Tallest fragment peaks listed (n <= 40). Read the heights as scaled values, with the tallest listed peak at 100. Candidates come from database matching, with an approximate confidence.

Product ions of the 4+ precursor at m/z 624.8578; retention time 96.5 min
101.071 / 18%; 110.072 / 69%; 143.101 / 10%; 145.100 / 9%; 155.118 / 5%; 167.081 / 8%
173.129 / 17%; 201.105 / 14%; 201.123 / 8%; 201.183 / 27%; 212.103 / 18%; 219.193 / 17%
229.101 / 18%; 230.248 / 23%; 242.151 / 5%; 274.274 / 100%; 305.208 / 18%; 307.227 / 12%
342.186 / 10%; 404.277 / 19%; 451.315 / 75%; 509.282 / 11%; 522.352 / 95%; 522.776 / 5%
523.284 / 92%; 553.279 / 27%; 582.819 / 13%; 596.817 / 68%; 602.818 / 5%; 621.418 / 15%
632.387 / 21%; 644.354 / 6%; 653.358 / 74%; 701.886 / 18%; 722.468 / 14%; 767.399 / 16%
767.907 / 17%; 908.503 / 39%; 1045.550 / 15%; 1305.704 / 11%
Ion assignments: 451.32 y1 +K[+304.2054]; 522.35 y2 +A; 621.42 y3 +V; 722.47 y4 +T; 404.28 b1 +[+304.2054]-V; 632.39 b3 +LD; 908.50 b5 +FE; 1045.55 b6 +H; 523.28 b6++; 596.82 b7++ +F; 1305.70 b8 +L; 653.36 b8++; 701.89 b9++ +P; 767.40 b10++ +M; 644.35 b8-H2O++; 173.13 internal-TV-CO; 201.11 internal-PM-CO; 201.12 internal-TV; 229.10 internal-PM; 101.07 immonium Q; 110.07 immonium H; 305.21 tag ion; 767.91 b10++ isotope
Top hit: [+304.2054]-VLDFEHFLPMLQTVAK[+304.2054]
Confidence: high
Chemical formula: C103[13C]14H186N26[15N]2O29S; Theoretical neutral mass: 2495.4072 Da; Mass error: -2.0 ppm; Intensity explained: 71%; Backbone bonds with an ion: 12 of 15; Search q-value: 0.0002; Protein: Myosin light polypeptide 6 (MYL6, P60660); Protein's organism: Homo sapiens; Measured neutral mass: 2495.402 Da; Order not fixed by the main ion series: L2-D3, F4-E5, L11-Q12

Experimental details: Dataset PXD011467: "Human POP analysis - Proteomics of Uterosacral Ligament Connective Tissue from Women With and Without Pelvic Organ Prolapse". Biological source: Homo sapiens. Conditions of this sample: material: uterosacral ligament connective tissue. Proteins were proteolysed with trypsin. Measurements were performed with Q Exactive as the instrument.